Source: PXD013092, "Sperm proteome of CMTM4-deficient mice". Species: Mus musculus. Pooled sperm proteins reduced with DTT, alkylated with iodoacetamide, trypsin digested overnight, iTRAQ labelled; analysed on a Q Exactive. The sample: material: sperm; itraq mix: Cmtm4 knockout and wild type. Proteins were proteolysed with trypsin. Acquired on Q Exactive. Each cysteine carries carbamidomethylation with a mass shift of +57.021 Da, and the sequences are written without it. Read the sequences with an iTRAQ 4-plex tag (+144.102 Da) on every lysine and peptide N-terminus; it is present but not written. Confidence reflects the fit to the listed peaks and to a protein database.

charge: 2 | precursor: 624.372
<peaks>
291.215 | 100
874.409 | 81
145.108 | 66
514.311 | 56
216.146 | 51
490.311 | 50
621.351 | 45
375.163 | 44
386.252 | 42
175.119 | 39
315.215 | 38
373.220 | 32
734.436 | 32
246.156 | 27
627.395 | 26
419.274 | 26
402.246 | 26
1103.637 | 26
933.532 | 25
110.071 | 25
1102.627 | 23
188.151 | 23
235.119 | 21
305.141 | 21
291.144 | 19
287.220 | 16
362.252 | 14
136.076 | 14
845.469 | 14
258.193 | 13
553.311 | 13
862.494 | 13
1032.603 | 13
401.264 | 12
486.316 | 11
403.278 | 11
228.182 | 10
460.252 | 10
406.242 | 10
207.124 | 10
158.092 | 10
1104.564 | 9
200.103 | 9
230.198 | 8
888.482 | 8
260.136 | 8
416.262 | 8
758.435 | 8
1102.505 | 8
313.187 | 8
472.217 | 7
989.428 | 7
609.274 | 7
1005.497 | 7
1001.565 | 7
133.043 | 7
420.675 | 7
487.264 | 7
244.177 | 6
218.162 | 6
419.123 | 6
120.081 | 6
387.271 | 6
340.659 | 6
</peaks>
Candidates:
#1 AVAQLMAQK (secure, 99%)
Modified residues: only the fixed ones
Molecular formula: C49[13C]6H98N14[15N]2O14S
Monoisotopic mass: 1246.7311 Da
Protein match: 3-oxoacyl-[acyl-carrier-protein] reductase (Cbr4, Q91VT4)
Measured neutral mass: 1246.729 Da
Ion assignments:
m/z 291.215: y1
m/z 419.274: y2
m/z 490.311: y3
m/z 621.351: y4
m/z 734.436: y5
m/z 862.494: y6
m/z 933.532: y7
m/z 1032.603: y8
m/z 216.146: b1
m/z 315.215: b2
m/z 386.252: b3
m/z 514.311: b4
m/z 627.395: b5
m/z 758.435: b6
m/z 401.264: y2-H2O
m/z 402.246: y2-NH3
m/z 845.469: y6-NH3
m/z 188.151: a1
m/z 287.220: a2
m/z 486.316: a4
m/z 200.103: internal AQ
m/z 313.187: internal AQL
m/z 145.108: intact tag